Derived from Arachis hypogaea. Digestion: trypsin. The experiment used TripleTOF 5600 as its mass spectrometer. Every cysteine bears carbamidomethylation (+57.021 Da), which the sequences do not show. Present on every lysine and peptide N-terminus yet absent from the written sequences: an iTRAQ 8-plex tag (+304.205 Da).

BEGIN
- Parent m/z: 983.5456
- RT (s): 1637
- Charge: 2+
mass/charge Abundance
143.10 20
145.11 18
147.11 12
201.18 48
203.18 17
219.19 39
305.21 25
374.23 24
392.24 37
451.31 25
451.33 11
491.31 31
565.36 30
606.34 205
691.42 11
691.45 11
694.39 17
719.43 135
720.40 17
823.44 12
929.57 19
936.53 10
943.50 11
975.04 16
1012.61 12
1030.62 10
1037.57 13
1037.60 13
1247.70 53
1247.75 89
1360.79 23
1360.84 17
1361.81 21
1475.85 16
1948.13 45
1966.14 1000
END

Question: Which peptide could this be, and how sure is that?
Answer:
- SVDLPLTLEENK - 99%

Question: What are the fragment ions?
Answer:
606.34,b3
719.43,b4
1247.70,y8
392.24,b1
491.31,b2
565.36,y2
305.21,cleaved tag
451.31,y1
1360.79,y9
929.57,b6
694.39,y3
975.04,precursor-NH3(2+)
1475.85,y10
1037.57,y6
1012.61,b7-H2O
823.44,y4
1030.62,b7
936.53,y5